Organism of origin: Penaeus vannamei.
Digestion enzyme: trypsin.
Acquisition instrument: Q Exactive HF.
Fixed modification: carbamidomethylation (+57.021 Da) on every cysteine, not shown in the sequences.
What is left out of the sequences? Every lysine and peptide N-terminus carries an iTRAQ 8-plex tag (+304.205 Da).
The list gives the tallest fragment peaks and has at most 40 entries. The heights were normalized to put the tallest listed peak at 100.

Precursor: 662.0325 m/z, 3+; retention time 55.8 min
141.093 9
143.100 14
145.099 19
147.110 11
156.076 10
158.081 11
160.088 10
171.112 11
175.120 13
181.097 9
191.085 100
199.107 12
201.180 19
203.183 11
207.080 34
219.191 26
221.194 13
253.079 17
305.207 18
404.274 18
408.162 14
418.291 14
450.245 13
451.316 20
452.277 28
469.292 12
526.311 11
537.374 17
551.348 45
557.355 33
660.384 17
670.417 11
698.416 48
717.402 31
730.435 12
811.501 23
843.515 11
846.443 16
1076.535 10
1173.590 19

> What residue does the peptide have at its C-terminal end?
Arginine, i.e. R.

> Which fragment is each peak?
698.416	b3+
551.348	b2+
717.402	y7+
452.277	b1+
811.501	b4+
1173.590	y11+
660.384	y6+
846.443	y8+
450.245	y4+
175.120	y1+
670.417	a3+
1076.535	y10+

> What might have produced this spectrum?
FVFLPTEEGPLGFAR
P(correct): 99%